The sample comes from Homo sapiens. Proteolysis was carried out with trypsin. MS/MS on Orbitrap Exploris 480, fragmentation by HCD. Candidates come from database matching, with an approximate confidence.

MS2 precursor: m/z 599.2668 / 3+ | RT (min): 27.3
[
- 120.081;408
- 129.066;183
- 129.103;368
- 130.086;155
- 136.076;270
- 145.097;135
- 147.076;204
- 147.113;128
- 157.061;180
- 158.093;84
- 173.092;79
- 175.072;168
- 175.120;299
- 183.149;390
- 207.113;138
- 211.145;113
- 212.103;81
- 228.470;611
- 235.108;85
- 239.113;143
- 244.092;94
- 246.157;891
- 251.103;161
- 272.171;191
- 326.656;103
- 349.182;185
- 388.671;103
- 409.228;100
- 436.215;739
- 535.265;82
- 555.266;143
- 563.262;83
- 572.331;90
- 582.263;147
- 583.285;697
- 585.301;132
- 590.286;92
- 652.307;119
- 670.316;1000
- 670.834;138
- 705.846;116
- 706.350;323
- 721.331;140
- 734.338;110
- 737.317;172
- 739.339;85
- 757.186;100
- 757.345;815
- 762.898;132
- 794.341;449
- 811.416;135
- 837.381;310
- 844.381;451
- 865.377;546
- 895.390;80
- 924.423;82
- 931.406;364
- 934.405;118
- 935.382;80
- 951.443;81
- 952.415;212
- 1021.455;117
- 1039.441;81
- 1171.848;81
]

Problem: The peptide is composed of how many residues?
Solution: Residues: 17.

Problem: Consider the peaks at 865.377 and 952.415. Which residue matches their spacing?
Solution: The match is serine (S): gap 87.038, residue mass 87.032.

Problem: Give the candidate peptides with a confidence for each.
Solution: DYRQSSGASSSSFSSSR 99%

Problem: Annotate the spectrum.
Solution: 175.120 = y_1, 349.182 = y_3, 436.215 = y_4, 583.285 = y_5, 670.316 = y_6, 757.345 = y_7, 844.381 = y_8, 931.406 = y_9, 563.262 = b_4, 737.317 = b_6, 794.341 = b_7, 865.377 = b_8, 952.415 = b_9, 1039.441 = b_10, 158.093 = y_1-NH3, 652.307 = y_6-H2O, 326.656 = y_6-H2O++, 739.339 = y_7-H2O, 388.671 = b_7-H2O++, 934.405 = b_9-H2O, 935.382 = b_9-NH3, 251.103 = a_2, 535.265 = a_4, 837.381 = a_8, 129.066 = int(GA), 147.076 = int(SS-CO), 157.061 = int(SS-H2O), 175.072 = int(SS), 207.113 = int(SF-CO), 235.108 = int(SF), 120.081 = immonium F, 136.076 = immonium Y

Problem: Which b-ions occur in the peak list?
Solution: b4, b6, b7, b8, b9 and b10.

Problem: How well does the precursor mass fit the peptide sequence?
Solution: Expected m/z 599.2662; deviation +0.9 ppm.

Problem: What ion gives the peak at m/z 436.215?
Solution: You are looking at y_4 at m/z 436.215, which corresponds to the last 4 residues (SSSR), charge 1+.

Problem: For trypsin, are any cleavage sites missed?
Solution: 1, namely after R3.